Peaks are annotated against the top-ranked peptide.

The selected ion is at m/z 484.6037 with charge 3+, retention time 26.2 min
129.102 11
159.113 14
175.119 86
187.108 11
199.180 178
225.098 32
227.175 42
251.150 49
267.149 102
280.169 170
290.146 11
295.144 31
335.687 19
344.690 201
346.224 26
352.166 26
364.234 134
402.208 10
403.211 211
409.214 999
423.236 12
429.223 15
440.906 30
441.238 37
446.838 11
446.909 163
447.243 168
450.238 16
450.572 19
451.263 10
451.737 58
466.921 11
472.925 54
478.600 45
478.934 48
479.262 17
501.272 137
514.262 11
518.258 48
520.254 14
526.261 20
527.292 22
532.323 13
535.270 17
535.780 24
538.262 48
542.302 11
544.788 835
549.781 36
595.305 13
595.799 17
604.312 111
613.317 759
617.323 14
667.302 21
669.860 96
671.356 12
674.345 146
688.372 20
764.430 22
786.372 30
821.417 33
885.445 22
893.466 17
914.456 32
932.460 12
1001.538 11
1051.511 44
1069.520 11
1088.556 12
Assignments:
409.214 y10+++
544.788 y9++
613.317 y10++
344.690 y5++
199.180 a2
280.169 y4++
447.243 b8++
446.909 y11+++
501.272 y8++
364.234 b3
604.312 y10-H2O++
669.860 y11++
175.119 y1
451.737 y7++
251.150 int(LH)
478.934 precursor-H2O+++ 13C
478.600 precursor-H2O+++
227.175 b2
225.098 int(HS)
786.372 y6-NH3
346.224 b3-H2O
535.780 y9-H2O++
885.445 y7-NH3
764.430 b7
688.372 y5
335.687 y5-H2O++
893.466 b8
429.223 y3-NH3
159.113 int(SV-CO)
532.323 b5-H2O
423.236 int(HSVV)
514.262 int(DELR)
290.146 y2
542.302 y4-NH3
1001.538 y8
187.108 int(SV)
451.263 b4
402.208 y6++
Likeliest peptide: LLHSVVDELRDR
Match probability: 99%
Alternative assignments: nothing close
PTMs: none
Theoretical neutral mass: 1450.7892 Da
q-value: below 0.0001
Protein match: Ribosomal silencing factor RsfS (rsfS, A0A0D8FYF7)
Measured neutral mass: 1450.789 Da
Residues whose order the peaks leave open: L9-R10

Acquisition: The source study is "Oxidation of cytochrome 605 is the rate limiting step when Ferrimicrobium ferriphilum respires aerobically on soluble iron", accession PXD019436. The material is from Ferrimicrobium acidiphilum DSM 19497. Experimental condition: strain: DSM 19497; material: cells. The enzyme used for digestion was trypsin. Acquisition details: instrument Orbitrap Fusion, fragmentation HCD.